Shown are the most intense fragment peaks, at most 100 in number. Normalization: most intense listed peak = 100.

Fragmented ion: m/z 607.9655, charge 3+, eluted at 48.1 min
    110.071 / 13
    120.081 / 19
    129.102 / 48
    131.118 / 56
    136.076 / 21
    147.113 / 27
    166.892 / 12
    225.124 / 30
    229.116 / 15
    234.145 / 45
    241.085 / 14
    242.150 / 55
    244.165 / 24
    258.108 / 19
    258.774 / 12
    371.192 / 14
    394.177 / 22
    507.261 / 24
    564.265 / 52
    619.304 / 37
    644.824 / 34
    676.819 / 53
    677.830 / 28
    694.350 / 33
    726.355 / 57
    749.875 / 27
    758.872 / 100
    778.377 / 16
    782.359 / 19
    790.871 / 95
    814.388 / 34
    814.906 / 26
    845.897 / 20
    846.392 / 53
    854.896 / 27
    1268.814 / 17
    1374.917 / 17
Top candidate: IQEVDAQM[+15.9949]LRDIC[+57.0215]SK - firm
Elemental formula: C74H128N22O27S2
Explained intensity: 68%
From protein: Cytochrome b-c1 complex subunit 1, mitochondrial (Uqcrc1, Q9CZ13)
Protein's organism: Mus musculus
Observed mass: 1820.875 Da
Stretches of unproven order: A6-L9, R10-D11
What each peak is: y1 +K = 147.113, y2 +S = 234.145, y3 +C[+57.0215] = 394.177, y4 +I = 507.261, y6 +RD = 778.377, y10++ = 619.304, y11++ +D = 676.819, y12++ +V = 726.355, y13++ +E = 790.871, y14++ +Q = 854.896, b2 +IQ = 242.150, b3 +E = 371.192, y1-H2O = 129.102, y11-CH4SO++ = 644.824, y12-CH4SO++ = 694.350, y13-CH4SO++ = 758.872, y13-NH3++ = 782.359, y14-H2O++ = 845.897, y14-NH3++ = 846.392, b2-NH3 = 225.124, int. QE = 258.108

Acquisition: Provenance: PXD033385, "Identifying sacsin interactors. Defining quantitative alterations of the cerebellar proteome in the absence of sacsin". Organisms in this study: Homo sapiens and Mus musculus. Sample details: strain: C57BL/6; material: cerebellum; genotype: wild type; extract: whole tissue lysate (8 M urea); method: Orbitrap Exploris 480. Enzyme used for proteolysis: trypsin. Dissociation method: HCD.